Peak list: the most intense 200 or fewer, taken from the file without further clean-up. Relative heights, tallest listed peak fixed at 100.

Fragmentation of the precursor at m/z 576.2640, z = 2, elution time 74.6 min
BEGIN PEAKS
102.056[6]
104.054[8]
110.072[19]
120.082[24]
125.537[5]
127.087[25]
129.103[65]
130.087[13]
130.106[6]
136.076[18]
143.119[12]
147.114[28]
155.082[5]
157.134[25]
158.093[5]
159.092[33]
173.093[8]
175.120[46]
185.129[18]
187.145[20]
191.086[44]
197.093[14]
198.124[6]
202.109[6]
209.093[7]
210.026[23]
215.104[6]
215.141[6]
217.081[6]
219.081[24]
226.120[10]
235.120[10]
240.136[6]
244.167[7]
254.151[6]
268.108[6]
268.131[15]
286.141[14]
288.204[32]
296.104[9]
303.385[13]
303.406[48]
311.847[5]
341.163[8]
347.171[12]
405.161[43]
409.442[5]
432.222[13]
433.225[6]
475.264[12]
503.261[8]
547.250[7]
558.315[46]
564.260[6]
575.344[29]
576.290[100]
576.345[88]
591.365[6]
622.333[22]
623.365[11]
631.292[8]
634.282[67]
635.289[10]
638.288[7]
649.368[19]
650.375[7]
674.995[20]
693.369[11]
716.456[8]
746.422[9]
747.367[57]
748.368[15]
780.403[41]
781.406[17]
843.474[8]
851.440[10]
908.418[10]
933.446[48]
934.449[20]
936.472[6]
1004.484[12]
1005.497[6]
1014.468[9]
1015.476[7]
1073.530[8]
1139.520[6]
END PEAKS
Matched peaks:
102.06 imm. E
104.05 imm. M
155.08 b2-CH4SO
158.09 y1-NH3
159.09 imm. W
175.12 y1
191.09 a2
219.08 b2
341.16 b3-CH4SO
405.16 b3
432.22 y3
433.23 y3 isotope
547.25 y4
634.28 y5
635.29 y5 isotope
747.37 y6
748.37 y6 isotope
933.45 y7
934.45 y7 isotope
1004.48 y8
Assignment: M(ox)AWLSDQER
Match confidence: 0.99
Chemical formula: C48H74N14O17S
Precursor mass error: +5.0 ppm
Cleavages seen: 7 of 8
Source protein: ATPase family AAA domain-containing protein 3A homolog (bor, Q9VEX6)
Protein positions: 575-583
Protein's organism: Drosophila melanogaster
Stretches of unproven order: Q7-E8

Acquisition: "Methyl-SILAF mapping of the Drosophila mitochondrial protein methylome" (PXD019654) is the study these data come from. Biological source: Drosophila melanogaster. Protease used: trypsin. The fragments were produced by HCD.